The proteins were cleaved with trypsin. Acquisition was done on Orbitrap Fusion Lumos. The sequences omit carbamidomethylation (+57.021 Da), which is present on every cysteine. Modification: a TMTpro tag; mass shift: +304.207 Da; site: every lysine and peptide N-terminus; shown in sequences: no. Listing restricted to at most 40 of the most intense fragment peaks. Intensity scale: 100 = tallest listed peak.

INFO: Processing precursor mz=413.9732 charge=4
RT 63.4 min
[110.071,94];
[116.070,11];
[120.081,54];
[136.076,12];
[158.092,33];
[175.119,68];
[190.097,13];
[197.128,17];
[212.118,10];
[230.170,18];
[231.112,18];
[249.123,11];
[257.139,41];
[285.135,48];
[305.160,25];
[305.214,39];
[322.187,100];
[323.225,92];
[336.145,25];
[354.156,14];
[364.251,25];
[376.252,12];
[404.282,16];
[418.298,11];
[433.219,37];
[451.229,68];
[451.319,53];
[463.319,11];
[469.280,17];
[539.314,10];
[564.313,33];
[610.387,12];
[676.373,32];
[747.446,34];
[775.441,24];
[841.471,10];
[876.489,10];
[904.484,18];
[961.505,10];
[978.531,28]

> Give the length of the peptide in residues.
It contains 11 residues.

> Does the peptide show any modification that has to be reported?
None to report.

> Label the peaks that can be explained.
ion	m/z
y1	175.119
y2	322.187
y3	451.229
y4	564.313
b3	676.373
b4	775.441
b5	904.484
b6	961.505
y1-NH3	158.092
y2-NH3	305.160
y3-H2O	433.219
a4	747.446
a5	876.489
Imm-H	110.071
Imm-F	120.081
intact tag	305.214

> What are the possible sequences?
1) HFSVEGQLEFR (confidence 99%)